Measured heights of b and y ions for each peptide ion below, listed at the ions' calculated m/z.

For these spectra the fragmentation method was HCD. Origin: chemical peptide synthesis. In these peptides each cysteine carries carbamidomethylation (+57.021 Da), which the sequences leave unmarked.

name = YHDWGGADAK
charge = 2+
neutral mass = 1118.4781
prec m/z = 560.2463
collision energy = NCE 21
# Mass,RA,Ion
147.113,7.0,y1
218.150,55.0,y2
301.130,84.0,b2
333.177,2.0,y3
416.156,21.0,b3
461.235,3.0,y5
478.715,57.0,y9^2+
518.257,13.0,y6
602.236,10.0,b4
659.257,3.0,b5
704.336,26.0,y7
787.316,3.0,b7
819.363,100.0,y8
902.343,44.0,b8
956.422,2.0,y9
973.380,9.0,b9

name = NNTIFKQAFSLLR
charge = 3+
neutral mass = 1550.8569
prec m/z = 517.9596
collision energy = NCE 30
# Mass,RA,Ion
175.119,18.0,y1
201.147,1.0,y3^2+
229.093,40.0,b2
244.663,2.0,y4^2+
288.203,16.0,y2
318.197,6.0,y5^2+
330.141,10.0,b3
401.287,20.0,y3
443.225,2.0,b4
481.793,32.0,y8^2+
488.319,100.0,y4
555.327,49.0,y9^2+
611.869,34.0,y10^2+
635.388,66.0,y5
662.393,48.0,y11^2+
706.425,55.0,y6
719.414,14.0,y12^2+
834.483,58.0,y7
846.447,2.0,b7
917.484,7.0,b8
962.578,12.0,y8
1109.647,12.0,y9

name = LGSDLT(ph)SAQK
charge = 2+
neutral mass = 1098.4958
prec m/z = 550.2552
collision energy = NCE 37
# Mass,RA,Ion
147.113,49.0,y1
171.113,100.0,b2
258.145,71.0,b3
275.171,46.0,y2
346.208,45.0,y3
373.172,18.0,b4
433.241,81.0,y4
929.398,13.0,y8
986.419,28.0,y9

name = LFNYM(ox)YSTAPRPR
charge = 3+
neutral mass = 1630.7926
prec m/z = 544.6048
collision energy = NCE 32
# Mass,RA,Ion
175.119,6.6,y1
261.160,16.5,b2
272.172,5.5,y2
298.685,2.2,y5^2+
349.209,1.1,y6^2+
375.203,4.4,b3
392.725,4.4,y7^2+
474.257,19.8,y8^2+
525.326,4.4,y4
547.774,25.3,y9^2+
596.363,2.2,y5
629.306,34.1,y10^2+
686.327,100.0,y11^2+
697.410,3.3,y6
759.862,25.3,y12^2+
784.442,3.3,y7
947.506,4.4,y8

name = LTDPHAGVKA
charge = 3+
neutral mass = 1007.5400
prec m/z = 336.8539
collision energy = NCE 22
# Mass,RA,Ion
215.139,5.0,b2
218.150,3.0,y2
291.672,13.0,y6^2+
330.166,4.0,b3
340.198,100.0,y7^2+
374.240,3.0,y4
397.711,13.0,y8^2+
445.277,9.0,y5
448.235,44.0,y9^2+
582.336,4.0,y6
679.389,13.0,y7

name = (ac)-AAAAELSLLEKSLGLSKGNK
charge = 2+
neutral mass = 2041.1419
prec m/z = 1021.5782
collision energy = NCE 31
# Mass,RA,Ion
147.113,3.0,y1
185.092,24.0,b2
256.129,74.0,b3
261.156,5.0,y2
318.177,29.0,y3
327.166,84.0,b4
446.272,14.0,y4
456.209,100.0,b5
533.304,25.0,y5
569.293,40.0,b6
580.835,1.0,y11^2+
637.377,2.0,y12^2+
646.388,7.0,y6
656.325,20.0,b7
693.919,4.0,y13^2+
703.410,25.0,y7
737.435,11.0,y14^2+
769.409,5.0,b8
793.977,14.0,y15^2+
816.494,12.0,y8
858.499,7.0,y16^2+
882.493,12.0,b9
891.504,2.0,b18^2+
894.017,9.0,y17^2+
903.526,32.0,y9
929.536,8.0,y18^2+
948.525,8.0,b19^2+
965.054,7.0,y19^2+
1011.536,2.0,b10
1031.621,29.0,y10
1160.663,30.0,y11
1226.663,5.0,b12
1273.747,29.0,y12
1339.747,2.0,b13
1386.832,13.0,y13
1396.768,1.0,b14
1473.864,29.0,y14
1586.948,10.0,y15
1715.990,6.0,y16
1724.979,2.0,b17
1787.027,3.0,y17

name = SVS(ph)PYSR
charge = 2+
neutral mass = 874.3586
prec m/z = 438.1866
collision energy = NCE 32
# Mass,RA,Ion
175.119,15.0,y1
187.108,5.0,b2
261.637,32.0,y4^2+
262.151,16.0,y2
354.106,5.0,b3
425.214,54.0,y3
522.267,100.0,y4

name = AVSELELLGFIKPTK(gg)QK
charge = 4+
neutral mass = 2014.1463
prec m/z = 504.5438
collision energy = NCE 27
# Mass,RA,Ion
147.113,2.0,y1
171.113,8.0,b2
358.208,1.0,y5^2+
368.557,1.0,y8^3+
387.187,3.0,b4
422.256,4.0,y6^2+
425.259,5.0,y10^3+
478.798,7.0,y7^2+
500.271,5.0,b5
552.332,13.0,y8^2+
580.843,100.0,y9^2+
629.314,13.0,b6
637.385,29.0,y10^2+
693.927,18.0,y11^2+
699.406,2.0,b13^2+
715.410,22.0,y5
742.398,14.0,b7
758.448,13.0,y12^2+
814.990,22.0,y13^2+
843.505,5.0,y6
879.512,1.0,y14^2+
956.589,2.0,y7

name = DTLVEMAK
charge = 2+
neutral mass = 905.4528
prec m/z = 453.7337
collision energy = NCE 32
# Mass,RA,Ion
147.113,18.0,y1
217.082,37.0,b2
218.150,33.0,y2
330.166,6.0,b3
345.696,2.0,y6^2+
349.190,41.0,y3
478.233,57.0,y4
577.301,100.0,y5
690.385,75.0,y6
791.433,1.0,y7

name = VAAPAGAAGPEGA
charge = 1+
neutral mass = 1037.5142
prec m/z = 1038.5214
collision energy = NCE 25
# Mass,RA,Ion
242.150,2.0,b3
339.203,1.0,b4
373.172,16.0,y4
410.240,2.0,b5
430.193,21.0,y5
467.261,13.0,b6
501.230,25.0,y6
538.298,32.0,b7
572.267,10.0,y7
609.336,49.0,b8
629.289,19.0,y8
666.357,38.0,b9
700.326,3.0,y9
763.410,2.0,b10
797.379,100.0,y10
868.416,34.0,y11
892.452,11.0,b11
939.453,2.0,y12
949.474,8.0,b12

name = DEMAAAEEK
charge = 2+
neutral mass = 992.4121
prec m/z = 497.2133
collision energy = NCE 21
# Mass,RA,Ion
147.113,2.0,y1
245.077,100.0,b2
276.155,6.0,y2
375.179,22.0,y7^2+
376.117,25.0,b3
405.198,5.0,y3
439.700,1.0,y8^2+
447.154,14.0,b4
476.235,17.0,y4
518.192,5.0,b5
547.272,45.0,y5
589.229,2.0,b6
618.309,72.0,y6
749.350,96.0,y7